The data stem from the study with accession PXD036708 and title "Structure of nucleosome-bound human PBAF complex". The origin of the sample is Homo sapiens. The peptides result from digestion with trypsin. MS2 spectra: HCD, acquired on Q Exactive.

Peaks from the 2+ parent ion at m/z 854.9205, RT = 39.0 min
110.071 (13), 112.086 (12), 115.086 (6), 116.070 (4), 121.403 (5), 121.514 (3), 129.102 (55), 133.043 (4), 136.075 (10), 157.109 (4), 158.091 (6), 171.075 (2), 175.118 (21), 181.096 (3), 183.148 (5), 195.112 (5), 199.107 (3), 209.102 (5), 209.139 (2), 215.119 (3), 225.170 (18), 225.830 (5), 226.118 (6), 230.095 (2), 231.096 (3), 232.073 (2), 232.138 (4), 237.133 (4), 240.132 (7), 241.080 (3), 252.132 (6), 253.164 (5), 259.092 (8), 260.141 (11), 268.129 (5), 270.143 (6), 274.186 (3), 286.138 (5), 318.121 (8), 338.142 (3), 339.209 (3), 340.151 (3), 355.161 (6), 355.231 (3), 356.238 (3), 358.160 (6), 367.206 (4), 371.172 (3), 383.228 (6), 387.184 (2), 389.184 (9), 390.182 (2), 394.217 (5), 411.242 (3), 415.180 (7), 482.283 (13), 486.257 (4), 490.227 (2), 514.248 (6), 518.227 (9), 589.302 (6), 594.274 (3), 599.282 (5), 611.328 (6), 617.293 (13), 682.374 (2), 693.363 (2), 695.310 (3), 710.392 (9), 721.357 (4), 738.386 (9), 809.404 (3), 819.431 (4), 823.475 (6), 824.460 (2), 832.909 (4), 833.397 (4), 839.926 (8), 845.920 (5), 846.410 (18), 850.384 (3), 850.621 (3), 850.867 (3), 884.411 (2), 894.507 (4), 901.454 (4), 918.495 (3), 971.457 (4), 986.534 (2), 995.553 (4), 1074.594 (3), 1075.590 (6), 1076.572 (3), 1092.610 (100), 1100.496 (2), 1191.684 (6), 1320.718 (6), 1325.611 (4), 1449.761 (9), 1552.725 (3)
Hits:
1. RLNPQEYLTSTAC[Carbamidomethyl]R, probable, 95%
PTMs: carbamidomethylation on C13
Molecular formula: C71H117N23O24S
Precursor mass error: -5.7 ppm
Observed mass: 1707.826 Da
Order not shown by the fragments: L2-N3, P4-Q5, T9-C13
Peak annotations:
112.086  imm. R-17
133.043  imm. C(cam)
136.075  imm. Y
157.109  y1-18
158.091  y1-17
175.118  y1
253.164  b2-17
318.121  y2-17
356.238  a3
367.206  b3-17
695.310  y6
710.392  a6
721.357  b6-17
738.386  b6
845.920  prec-18(2+)
846.410  prec-17(2+)
901.454  b7
971.457  y8
1100.496  y9
1325.611  y11
1552.725  y13